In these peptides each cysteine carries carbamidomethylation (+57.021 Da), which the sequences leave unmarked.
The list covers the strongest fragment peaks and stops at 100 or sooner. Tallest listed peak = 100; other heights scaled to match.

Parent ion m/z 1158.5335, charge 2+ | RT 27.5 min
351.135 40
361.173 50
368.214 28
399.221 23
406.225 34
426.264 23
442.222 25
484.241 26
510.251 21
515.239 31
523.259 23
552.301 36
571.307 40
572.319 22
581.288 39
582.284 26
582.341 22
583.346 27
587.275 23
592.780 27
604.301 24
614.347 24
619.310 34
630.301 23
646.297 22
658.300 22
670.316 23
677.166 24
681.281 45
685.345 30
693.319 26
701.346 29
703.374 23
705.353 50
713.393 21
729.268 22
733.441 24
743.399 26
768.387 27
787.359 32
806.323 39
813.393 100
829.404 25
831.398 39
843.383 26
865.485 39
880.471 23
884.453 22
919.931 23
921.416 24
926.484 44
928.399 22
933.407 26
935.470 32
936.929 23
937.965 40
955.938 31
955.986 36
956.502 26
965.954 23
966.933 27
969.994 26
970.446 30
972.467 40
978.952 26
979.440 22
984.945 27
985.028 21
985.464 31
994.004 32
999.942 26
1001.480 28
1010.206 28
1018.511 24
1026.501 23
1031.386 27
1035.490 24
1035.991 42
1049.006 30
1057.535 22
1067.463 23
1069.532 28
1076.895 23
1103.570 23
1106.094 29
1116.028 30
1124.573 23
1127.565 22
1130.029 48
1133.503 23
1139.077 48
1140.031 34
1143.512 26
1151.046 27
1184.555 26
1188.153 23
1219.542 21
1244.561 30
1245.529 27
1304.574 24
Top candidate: IAQLEEELEEEQGNTELIND, probability 0.50 / something unlisted, probability 0.50
Observed mass: 2315.052 Da
What each peak is: y3 (361.173) | b4 (426.264) | b7 (813.393) | b8 (926.484) | b10 (1184.555) | y9-H2O (985.464)

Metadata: This sample is of Homo sapiens origin. Proteins were proteolysed with trypsin. Mass spectrometer: Bruker Daltonics timsTOF series.